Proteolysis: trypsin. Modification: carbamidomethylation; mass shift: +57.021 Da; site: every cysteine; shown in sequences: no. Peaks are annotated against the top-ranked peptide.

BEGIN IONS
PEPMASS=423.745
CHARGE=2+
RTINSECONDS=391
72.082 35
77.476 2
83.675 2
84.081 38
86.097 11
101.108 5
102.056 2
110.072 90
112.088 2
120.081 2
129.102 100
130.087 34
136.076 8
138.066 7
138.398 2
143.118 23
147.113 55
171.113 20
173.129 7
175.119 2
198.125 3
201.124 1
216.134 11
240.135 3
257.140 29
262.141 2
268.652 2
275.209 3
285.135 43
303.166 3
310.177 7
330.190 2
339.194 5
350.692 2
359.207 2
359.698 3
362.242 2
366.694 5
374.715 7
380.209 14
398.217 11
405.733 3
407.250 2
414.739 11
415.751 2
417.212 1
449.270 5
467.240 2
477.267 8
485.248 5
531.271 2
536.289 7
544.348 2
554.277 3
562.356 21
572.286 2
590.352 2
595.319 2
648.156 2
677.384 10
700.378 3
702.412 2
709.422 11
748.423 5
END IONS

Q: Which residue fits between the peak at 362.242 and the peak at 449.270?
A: The residue matching the gap of 87.028 is serine (S), residue mass 87.032.

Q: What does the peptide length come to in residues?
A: It contains 7 residues.

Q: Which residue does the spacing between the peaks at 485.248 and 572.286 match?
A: With a residue mass of 87.032, serine (S) matches the gap of 87.038.

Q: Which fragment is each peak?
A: 147.113 -> y1 +K; 275.209 -> y2 +K; 362.242 -> y3 +S; 449.270 -> y4 +S; 562.356 -> y5 +I; 709.422 -> y6 +F; 285.135 -> b2 +HF; 398.217 -> b3 +I; 485.248 -> b4 +S; 572.286 -> b5 +S; 700.378 -> b6 +K; 350.692 -> b6(2+); 129.102 -> y1-H2O; 130.087 -> y1-NH3; 216.134 -> y4-H2O(2+); 544.348 -> y5-H2O; 380.209 -> b3-H2O; 467.240 -> b4-H2O; 554.277 -> b5-H2O; 257.140 -> a2; 414.739 -> precursor-H2O(2+); 173.129 -> int. IS-CO; 201.124 -> int. IS; 303.166 -> int. SSK; 84.081 -> K-NH3 immonium; 86.097 -> L/I immonium; 101.108 -> K immonium; 110.072 -> H immonium; 120.081 -> F immonium

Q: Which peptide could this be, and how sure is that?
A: HFISSKK (0.99)

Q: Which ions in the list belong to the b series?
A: b2, b3, b4, b5 and b6.

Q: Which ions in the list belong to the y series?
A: y1, y2, y3, y4, y5 and y6.

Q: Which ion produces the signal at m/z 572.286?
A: The signal at m/z 572.286 is annotated b5: the first 5 residues (HFISS), charge 1+.

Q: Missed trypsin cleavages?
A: No cut occurred after K6, so the count is 1.